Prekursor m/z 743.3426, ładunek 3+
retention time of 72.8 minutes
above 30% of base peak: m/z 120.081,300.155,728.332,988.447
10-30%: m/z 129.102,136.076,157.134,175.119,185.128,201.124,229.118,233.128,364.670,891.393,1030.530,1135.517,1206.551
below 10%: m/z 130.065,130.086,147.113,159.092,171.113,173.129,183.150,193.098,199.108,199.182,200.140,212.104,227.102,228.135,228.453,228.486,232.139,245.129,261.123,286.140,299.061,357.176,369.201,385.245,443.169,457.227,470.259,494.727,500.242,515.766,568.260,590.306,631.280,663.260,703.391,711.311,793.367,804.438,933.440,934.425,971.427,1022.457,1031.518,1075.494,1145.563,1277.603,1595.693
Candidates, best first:
#1 LADLGYGCGTAAFPYPMMHGR	secure, 99%
PTMs: none | Formula: C99H146N26O27S3 | Monoisotopic mass: 2227.0013 Da | Precursor error: +2.1 ppm | Share of listed intensity explained: 77% | Bonds covered: 15 of 20 | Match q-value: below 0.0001 | Taxon: Homo sapiens | Observed mass: 2227.006 Da
Explained peaks:
| m/z | ion |
|---|---|
| 175.119 | y1 |
| 232.139 | y2 |
| 369.201 | y3 |
| 500.242 | y4 |
| 631.280 | y5 |
| 728.332 | y6 |
| 364.670 | y6²⁺ |
| 891.393 | y7 |
| 988.447 | y8 |
| 494.727 | y8²⁺ |
| 1135.517 | y9 |
| 568.260 | y9²⁺ |
| 1206.551 | y10 |
| 1277.603 | y11 |
| 1595.693 | y15 |
| 185.128 | b2 |
| 300.155 | b3 |
| 470.259 | b5 |
| 1022.457 | b11 |
| 711.311 | y6-NH3 |
| 971.427 | y8-NH3 |
| 1075.494 | b12-H2O |
| 157.134 | a2 |
| 171.113 | LG internal |
| 201.124 | DL-CO internal |
| 229.118 | DL internal |
| 233.128 | PY-CO internal |
| 245.129 | FP internal |
| 261.123 | PY internal |
| 286.140 | DLG internal |
| 357.176 | ADLG internal |
| 120.081 | immonium F |
| 136.076 | immonium Y |

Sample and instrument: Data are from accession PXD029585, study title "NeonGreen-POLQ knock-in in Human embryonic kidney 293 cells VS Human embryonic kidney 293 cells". The sample was prepared from Homo sapiens. Sample conditions: strain: HEK-293T; material: nuclear extract; extract: mNeonGreen-Trap immunoprecipitation. Digest: trypsin. Instrument = Orbitrap Exploris 480; fragmentation = HCD.